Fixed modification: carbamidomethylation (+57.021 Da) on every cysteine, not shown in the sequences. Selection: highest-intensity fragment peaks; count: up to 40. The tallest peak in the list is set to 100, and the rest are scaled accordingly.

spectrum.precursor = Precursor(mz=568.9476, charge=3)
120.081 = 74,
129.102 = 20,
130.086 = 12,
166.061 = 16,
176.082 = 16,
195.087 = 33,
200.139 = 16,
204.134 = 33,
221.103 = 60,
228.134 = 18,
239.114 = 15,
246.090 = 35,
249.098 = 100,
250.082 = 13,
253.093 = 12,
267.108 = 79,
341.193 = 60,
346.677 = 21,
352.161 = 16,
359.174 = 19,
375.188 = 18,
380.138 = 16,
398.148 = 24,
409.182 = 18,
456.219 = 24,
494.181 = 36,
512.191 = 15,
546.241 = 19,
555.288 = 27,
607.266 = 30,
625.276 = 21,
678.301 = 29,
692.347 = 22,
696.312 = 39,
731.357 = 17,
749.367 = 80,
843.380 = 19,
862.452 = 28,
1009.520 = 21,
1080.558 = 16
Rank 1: EHMNLAFIGHVDHGK (firm, 99%)
Modifications: none
Molecular formula: C75H113N23O21S
Monoisotopic mass: 1703.8202 Da
Precursor error: +0.4 ppm
Matched intensity: 90%
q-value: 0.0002
Protein match: Elongation factor 1-alpha (tuf, O27132)
Observed mass: 1703.821 Da
Peak identities:
120.081 = 74 = immonium F,
129.102 = 20 = y1-H2O,
130.086 = 12 = y1-NH3,
166.061 = 16 = unassigned,
176.082 = 16 = unassigned,
195.087 = 33 = int. GH,
200.139 = 16 = int. NL-CO,
204.134 = 33 = y2,
221.103 = 60 = unassigned,
228.134 = 18 = int. NL,
239.114 = 15 = a2,
246.090 = 35 = int. MN,
249.098 = 100 = b2-H2O,
250.082 = 13 = unassigned,
253.093 = 12 = int. DH,
267.108 = 79 = b2,
341.193 = 60 = y3,
346.677 = 21 = y6^2,
352.161 = 16 = int. HVD,
359.174 = 19 = int. MNL,
375.188 = 18 = y7^2,
380.138 = 16 = b3-H2O,
398.148 = 24 = b3,
409.182 = 18 = int. GHVD,
456.219 = 24 = y4,
494.181 = 36 = b4-H2O,
512.191 = 15 = b4,
546.241 = 19 = unassigned,
555.288 = 27 = y5,
607.266 = 30 = b5-H2O,
625.276 = 21 = b5,
678.301 = 29 = b6-H2O,
692.347 = 22 = y6,
696.312 = 39 = b6,
731.357 = 17 = y7-H2O,
749.367 = 80 = y7,
843.380 = 19 = b7,
862.452 = 28 = y8,
1009.520 = 21 = y9,
1080.558 = 16 = y10

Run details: Recorded for this sample: organism: SEM1b microbial consortium (Ruminiclostridium thermocellum, Coprothermobacter proteolyticus, Methanothermobacter thermautotrophicus and others); material: cells from culture; medium: spruce cellulose medium; time: 13 h. Proteins were subjected to digestion with trypsin. Mass spectrometer: Q Exactive. Fragmentation method: HCD.